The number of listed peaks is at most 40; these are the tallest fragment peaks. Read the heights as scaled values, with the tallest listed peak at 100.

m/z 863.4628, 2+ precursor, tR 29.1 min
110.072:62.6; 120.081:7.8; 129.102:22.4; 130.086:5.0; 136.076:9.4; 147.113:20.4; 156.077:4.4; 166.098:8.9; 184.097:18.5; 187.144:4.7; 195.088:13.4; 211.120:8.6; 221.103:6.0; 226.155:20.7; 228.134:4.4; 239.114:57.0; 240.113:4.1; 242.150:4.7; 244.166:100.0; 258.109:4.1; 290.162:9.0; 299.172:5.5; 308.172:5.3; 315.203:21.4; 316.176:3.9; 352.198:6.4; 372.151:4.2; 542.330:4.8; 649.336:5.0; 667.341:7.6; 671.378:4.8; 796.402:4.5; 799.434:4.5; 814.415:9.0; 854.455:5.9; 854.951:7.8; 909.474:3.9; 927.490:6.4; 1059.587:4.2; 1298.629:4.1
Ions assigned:
mz,ion
110.072,immonium H
120.081,immonium F
129.102,y1-H2O
130.086,y1-NH3
147.113,y1
211.120,a2
221.103,b2-H2O
226.155,y2-H2O
228.134,internal NL
239.114,b2
242.150,internal LQ
244.166,y2
258.109,internal QE
299.172,internal NLA
315.203,y3
352.198,b3
372.151,internal QEN
542.330,y5
649.336,b5-H2O
667.341,b5
671.378,y6
796.402,b6-H2O
799.434,y7
814.415,b6
854.455,precursor-H2O^2
854.951,precursor-NH3^2
927.490,b7
1059.587,y9
1298.629,b10
Possible sequences: {"HTISK[Succinyl]FLQENLAPK": "99%"}
Modifications: succinylation on K5; Elemental formula: C78H124N20O24; Calculated mass: 1724.9097 Da; Mass error: +0.8 ppm; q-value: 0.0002; Source protein: Isovaleryl-CoA dehydrogenase, mitochondrial (Ivd, Q9JHI5)

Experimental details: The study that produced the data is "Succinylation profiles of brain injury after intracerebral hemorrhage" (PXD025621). Taxon: Mus musculus. Recorded for this sample: strain: C57BL/6; material: brain tissue; treatment: sham (saline injection); time: 3 days after surgery; extract: succinyllysine-enriched peptides. Protease: trypsin. Mass spectrometer Q Exactive HF, fragmentation HCD.